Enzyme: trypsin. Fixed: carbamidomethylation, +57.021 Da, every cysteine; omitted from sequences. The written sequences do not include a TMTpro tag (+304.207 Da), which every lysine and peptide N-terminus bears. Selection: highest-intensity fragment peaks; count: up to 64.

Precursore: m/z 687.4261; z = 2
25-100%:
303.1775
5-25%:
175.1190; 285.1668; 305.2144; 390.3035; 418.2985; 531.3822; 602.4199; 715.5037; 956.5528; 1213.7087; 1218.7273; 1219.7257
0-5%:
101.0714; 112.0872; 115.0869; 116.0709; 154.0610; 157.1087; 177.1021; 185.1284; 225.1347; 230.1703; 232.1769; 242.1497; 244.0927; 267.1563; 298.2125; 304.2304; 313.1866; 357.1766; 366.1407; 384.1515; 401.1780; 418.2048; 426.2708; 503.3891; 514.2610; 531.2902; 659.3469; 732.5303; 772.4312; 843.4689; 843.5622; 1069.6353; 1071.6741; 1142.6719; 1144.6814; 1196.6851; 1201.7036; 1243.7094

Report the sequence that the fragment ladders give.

For precursor m/z 687.4261 and charge 2+: neutral mass 1372.838 Da.

y series | from C-terminus | start H2O + H+ (19.018):
y1 175.1190: +156.1012 = R
y2 303.1775: +128.0585 = Q
y3 418.2048: +115.0273 = D
y4 531.2902: +113.0854 = L/I
y5 659.3469: +128.0567 = Q
y6 772.4312: +113.0843 = L/I
y7 843.4689: +71.0377 = A
y8 956.5528: +113.0839 = L/I
Intact peptide (MH+) less the final y ion: 417.29 = L/I with the terminal +304.21

b series, reading in from the N-terminus, initial value a proton (1.007):
b1 418.2985: +417.2912 = L/I with the terminal +304.21
b2 531.3822: +113.0837 = L/I
b3 602.4199: +71.0377 = A
b4 715.5037: +113.0838 = L/I
b5 843.5622: +128.0585 = Q
b7 1071.6741: +228.1119 = possibly D + L/I, or E + V, or M + P
Between the last b ion and the whole peptide (MH+ - H2O): 284.16 = possibly Q + R

The peptide LLALQLDQR is the match, with a theoretical mass of 1372.836 Da. The steps do not tell L from I, so the letters chosen there are not shown by the ladders.

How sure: very strong
Peak labels:
mz,ion
175.1190,y1 +R
303.1775,y2 +Q
418.2048,y3 +D
531.2902,y4 +L
659.3469,y5 +Q
772.4312,y6 +L
843.4689,y7 +A
956.5528,y8 +L
418.2985,b1 +L
531.3822,b2 +L
602.4199,b3 +A
715.5037,b4 +L
843.5622,b5 +Q
1071.6741,b7 +LD
157.1087,y1-H2O
285.1668,y2-H2O
401.1780,y3-NH3
514.2610,y4-NH3
390.3035,a1
503.3891,a2
185.1284,LA internal
242.1497,LQ internal
244.0927,DQ internal
298.2125,LAL internal
313.1866,ALQ internal
357.1766,QLD internal
426.2708,LALQ internal
101.0714,imm. Q
112.0872,imm. R-NH3
305.2144,whole tag